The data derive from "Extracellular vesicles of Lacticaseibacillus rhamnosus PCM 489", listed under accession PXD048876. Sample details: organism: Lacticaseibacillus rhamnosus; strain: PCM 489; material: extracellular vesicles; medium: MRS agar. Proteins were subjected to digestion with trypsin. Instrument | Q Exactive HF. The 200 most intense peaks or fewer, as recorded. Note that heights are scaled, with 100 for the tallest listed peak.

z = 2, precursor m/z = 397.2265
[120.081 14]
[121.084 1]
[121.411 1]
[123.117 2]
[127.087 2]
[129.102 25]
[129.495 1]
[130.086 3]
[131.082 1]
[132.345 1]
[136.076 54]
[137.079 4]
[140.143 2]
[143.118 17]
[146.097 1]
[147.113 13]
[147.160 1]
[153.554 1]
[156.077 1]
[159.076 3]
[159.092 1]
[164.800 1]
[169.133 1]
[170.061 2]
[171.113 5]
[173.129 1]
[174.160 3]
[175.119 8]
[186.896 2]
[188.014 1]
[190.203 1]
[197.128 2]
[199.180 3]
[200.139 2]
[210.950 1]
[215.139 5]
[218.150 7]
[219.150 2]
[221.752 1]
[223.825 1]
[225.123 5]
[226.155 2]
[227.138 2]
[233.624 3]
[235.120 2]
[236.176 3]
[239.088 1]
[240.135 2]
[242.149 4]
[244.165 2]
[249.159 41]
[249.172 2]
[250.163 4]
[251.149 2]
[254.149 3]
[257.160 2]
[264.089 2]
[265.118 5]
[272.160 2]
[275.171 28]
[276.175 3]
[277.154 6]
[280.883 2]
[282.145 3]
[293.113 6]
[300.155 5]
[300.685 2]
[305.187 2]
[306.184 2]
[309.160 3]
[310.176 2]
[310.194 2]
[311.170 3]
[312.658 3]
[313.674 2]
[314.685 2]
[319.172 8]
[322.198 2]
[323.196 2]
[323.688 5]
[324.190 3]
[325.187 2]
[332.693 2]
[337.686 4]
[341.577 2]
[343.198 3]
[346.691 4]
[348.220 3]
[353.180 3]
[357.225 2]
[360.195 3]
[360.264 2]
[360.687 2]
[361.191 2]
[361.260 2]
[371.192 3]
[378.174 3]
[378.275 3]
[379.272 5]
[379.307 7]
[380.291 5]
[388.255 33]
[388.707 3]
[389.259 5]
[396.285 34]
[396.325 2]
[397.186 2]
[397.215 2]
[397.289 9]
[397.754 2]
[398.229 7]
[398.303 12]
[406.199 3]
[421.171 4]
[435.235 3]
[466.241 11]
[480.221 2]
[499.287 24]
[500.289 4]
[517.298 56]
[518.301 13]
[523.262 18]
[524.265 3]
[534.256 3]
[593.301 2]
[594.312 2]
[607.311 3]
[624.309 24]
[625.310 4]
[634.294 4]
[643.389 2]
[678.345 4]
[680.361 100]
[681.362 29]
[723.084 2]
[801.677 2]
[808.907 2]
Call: IYELGAK (99%)
Modifications: none; Calculated mass: 792.4382 Da; Precursor mass error: +0.4 ppm; Bonds covered: 6 of 6; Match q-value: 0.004; Residues whose order the peaks leave open: none
Annotation:
- y(1), 147.113
- y(2), 218.150
- y(3), 275.171
- y(4), 388.255
- y(5), 517.298
- y(6), 680.361
- b(2), 277.154
- b(3), 406.199
- y(1)-H2O, 129.102
- y(1)-NH3, 130.086
- y(2)-H2O, 200.139
- y(3)-H2O, 257.160
- y(5)-H2O, 499.287
- a(2), 249.159
- internal-LG-CO, 143.118
- internal-LG, 171.113
- internal-LGA, 242.149
- internal-YE-CO, 265.118
- internal-ELG-H2O, 282.145
- internal-YE, 293.113
- internal-ELG, 300.155
- internal-ELGA, 371.192
- imm Y, 136.076
- imm Y iso1, 137.079
- a(2) iso1, 250.163
- y(3) iso1, 276.175
- y(4) iso1, 389.259
- y(5)-H2O iso1, 500.289
- y(5) iso1, 518.301
- y(6) iso1, 681.362